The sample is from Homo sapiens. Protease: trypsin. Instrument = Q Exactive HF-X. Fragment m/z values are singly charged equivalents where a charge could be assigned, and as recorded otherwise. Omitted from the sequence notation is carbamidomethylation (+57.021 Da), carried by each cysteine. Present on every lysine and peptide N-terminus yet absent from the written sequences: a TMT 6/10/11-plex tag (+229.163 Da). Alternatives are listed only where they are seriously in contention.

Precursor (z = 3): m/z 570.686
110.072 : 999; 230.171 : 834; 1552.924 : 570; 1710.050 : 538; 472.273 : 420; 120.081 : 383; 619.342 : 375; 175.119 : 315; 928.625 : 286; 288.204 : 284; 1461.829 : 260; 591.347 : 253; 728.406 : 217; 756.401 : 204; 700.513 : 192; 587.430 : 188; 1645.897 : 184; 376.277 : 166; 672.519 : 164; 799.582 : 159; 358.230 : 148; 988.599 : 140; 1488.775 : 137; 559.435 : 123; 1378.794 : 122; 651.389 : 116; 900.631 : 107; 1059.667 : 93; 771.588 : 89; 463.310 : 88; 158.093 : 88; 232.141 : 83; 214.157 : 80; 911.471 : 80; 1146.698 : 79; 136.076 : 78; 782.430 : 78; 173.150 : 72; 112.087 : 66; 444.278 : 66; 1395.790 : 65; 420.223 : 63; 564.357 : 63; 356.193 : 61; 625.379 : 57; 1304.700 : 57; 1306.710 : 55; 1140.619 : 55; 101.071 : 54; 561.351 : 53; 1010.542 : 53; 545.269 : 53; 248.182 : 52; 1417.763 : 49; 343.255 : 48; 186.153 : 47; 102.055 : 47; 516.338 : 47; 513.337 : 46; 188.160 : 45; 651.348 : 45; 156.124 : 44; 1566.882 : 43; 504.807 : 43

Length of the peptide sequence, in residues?
Residue count: 9.

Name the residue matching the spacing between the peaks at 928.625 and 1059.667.
The step is 131.042; methionine (M) has residue mass 131.040 and matches it.

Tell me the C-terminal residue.
Residue: lysine (K).

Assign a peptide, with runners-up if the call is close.
KIVEMSTSK (near certain)

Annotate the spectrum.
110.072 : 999 [?]; 230.171 : 834 [intact tag]; 1552.924 : 570 [?]; 1710.050 : 538 [prec]; 472.273 : 420 [?]; 120.081 : 383 [?]; 619.342 : 375 [?]; 175.119 : 315 [?]; 928.625 : 286 [b4]; 288.204 : 284 [?]; 1461.829 : 260 [?]; 591.347 : 253 [?]; 728.406 : 217 [?]; 756.401 : 204 [?]; 700.513 : 192 [b2]; 587.430 : 188 [b1]; 1645.897 : 184 [?]; 376.277 : 166 [y1]; 672.519 : 164 [a2]; 799.582 : 159 [b3]; 358.230 : 148 [?]; 988.599 : 140 [?]; 1488.775 : 137 [?]; 559.435 : 123 [a1]; 1378.794 : 122 [?]; 651.389 : 116 [y4]; 900.631 : 107 [a4]; 1059.667 : 93 [b5]; 771.588 : 89 [a3]; 463.310 : 88 [y2]; 158.093 : 88 [?]; 232.141 : 83 [?]; 214.157 : 80 [?]; 911.471 : 80 [y6]; 1146.698 : 79 [b6]; 136.076 : 78 [?]; 782.430 : 78 [y5]; 173.150 : 72 [?]; 112.087 : 66 [?]; 444.278 : 66 [?]; 1395.790 : 65 [?]; 420.223 : 63 [?]; 564.357 : 63 [y3]; 356.193 : 61 [?]; 625.379 : 57 [?]; 1304.700 : 57 [?]; 1306.710 : 55 [?]; 1140.619 : 55 [?]; 101.071 : 54 [?]; 561.351 : 53 [?]; 1010.542 : 53 [y7]; 545.269 : 53 [?]; 248.182 : 52 [?]; 1417.763 : 49 [?]; 343.255 : 48 [?]; 186.153 : 47 [?]; 102.055 : 47 [immonium E]; 516.338 : 47 [?]; 513.337 : 46 [?]; 188.160 : 45 [?]; 651.348 : 45 [?]; 156.124 : 44 [?]; 1566.882 : 43 [?]; 504.807 : 43 [?]

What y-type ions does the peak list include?
y1, y2, y3, y4, y5, y6 and y7.

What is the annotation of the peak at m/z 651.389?
The identity of the m/z 651.389 peak is y4: the last 4 residues (STSK), charge 1+.

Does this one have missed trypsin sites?
Number missed: 1, directly after K1.